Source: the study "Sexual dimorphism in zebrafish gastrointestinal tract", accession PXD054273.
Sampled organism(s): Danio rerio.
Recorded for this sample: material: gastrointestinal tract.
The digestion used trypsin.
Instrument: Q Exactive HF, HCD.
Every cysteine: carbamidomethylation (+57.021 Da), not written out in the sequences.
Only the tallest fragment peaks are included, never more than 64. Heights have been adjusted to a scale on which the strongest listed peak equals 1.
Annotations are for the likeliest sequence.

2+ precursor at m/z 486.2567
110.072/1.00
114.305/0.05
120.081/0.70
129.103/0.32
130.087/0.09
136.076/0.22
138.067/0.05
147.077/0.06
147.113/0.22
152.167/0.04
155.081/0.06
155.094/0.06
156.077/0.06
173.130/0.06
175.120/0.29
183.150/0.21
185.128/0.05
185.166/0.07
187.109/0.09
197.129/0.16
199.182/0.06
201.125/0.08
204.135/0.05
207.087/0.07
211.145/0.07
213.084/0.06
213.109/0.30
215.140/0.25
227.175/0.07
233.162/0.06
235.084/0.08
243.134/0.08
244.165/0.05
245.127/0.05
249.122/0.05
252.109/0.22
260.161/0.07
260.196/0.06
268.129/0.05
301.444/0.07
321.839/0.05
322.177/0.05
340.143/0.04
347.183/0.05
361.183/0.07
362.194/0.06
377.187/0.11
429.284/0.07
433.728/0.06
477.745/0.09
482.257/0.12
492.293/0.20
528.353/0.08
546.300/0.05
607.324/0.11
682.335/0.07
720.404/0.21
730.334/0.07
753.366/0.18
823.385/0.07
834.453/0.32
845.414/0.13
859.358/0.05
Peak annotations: 175.120 is y1 +R; 492.293 is y4 +AFV; 607.324 is y5 +D; 720.404 is y6 +L; 834.453 is y7 +N; 252.109 is b2 +HN; 235.084 is b2-NH3; 347.183 is b3-H2O; 477.745 is prec-NH3++; 110.072 is Imm-H; 120.081 is Imm-F
ID: HNLDAFVR [very strong]
Modified residues: none; Chemical formula: C43H66N14O12; Calculated monoisotopic mass: 970.4985 Da; Mass error: +0.4 ppm; Bonds covered: 5 of 7; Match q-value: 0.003; Cleavage: one end was not made by the enzyme; Order not fixed by the main ion series: A5-V7